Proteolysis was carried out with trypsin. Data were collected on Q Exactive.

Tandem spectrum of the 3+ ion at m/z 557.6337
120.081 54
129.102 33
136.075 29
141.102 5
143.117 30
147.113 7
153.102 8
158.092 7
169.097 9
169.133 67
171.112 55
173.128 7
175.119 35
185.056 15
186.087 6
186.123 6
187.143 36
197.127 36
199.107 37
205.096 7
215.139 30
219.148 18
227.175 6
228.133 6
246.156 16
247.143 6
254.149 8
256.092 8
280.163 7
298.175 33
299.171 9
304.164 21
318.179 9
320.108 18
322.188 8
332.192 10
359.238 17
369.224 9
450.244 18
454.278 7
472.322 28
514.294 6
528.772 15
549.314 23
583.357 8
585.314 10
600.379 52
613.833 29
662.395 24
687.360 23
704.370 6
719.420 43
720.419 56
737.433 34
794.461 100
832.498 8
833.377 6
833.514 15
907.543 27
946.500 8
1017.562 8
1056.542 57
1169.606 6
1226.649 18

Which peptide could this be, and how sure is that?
{"TPVFGIC(mmts)LGHQLIAR": 0.99}

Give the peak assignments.
| m/z | ion |
|---|---|
| 120.08 | immonium F |
| 158.09 | y_1-17 |
| 169.13 | int. PV-28 |
| 171.11 | a_2 |
| 175.12 | y_1 |
| 197.13 | int. PV |
| 199.11 | b_2 |
| 205.10 | int. FG |
| 219.15 | int. VF-28 |
| 227.18 | int. LI |
| 246.16 | y_2 |
| 247.14 | int. VF |
| 280.16 | b_3-18 |
| 298.18 | b_3 |
| 304.16 | int. VFG |
| 318.18 | int. FGI |
| 320.11 | int. GIC(mmts) |
| 359.24 | y_3 |
| 369.22 | y_6(2+) |
| 454.28 | y_8(2+) |
| 472.32 | y_4 |
| 528.77 | y_9(2+) |
| 583.36 | y_5-17 |
| 585.31 | y_10(2+) |
| 600.38 | y_5 |
| 613.83 | y_11(2+) |
| 687.36 | y_12(2+) |
| 704.37 | b_13-18(2+) |
| 720.42 | y_6-17 |
| 737.43 | y_6 |
| 794.46 | y_7 |
| 907.54 | y_8 |
| 1056.54 | y_9 |
| 1226.65 | y_11 |

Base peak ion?
Identity of m/z 794.461: y_7 - the last 7 residues (GHQLIAR), charge 1+.

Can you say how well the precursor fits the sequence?
Calculation gives m/z 557.6338, hence an error of -0.2 ppm.

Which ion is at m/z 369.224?
Ion: y_6(2+). m/z: 369.224. Corresponds to the last 6 residues (HQLIAR), charge 2+.

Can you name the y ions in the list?
y1, y2, y3, y4, y5, y6, y7, y8, y9, y10, y11 and y12.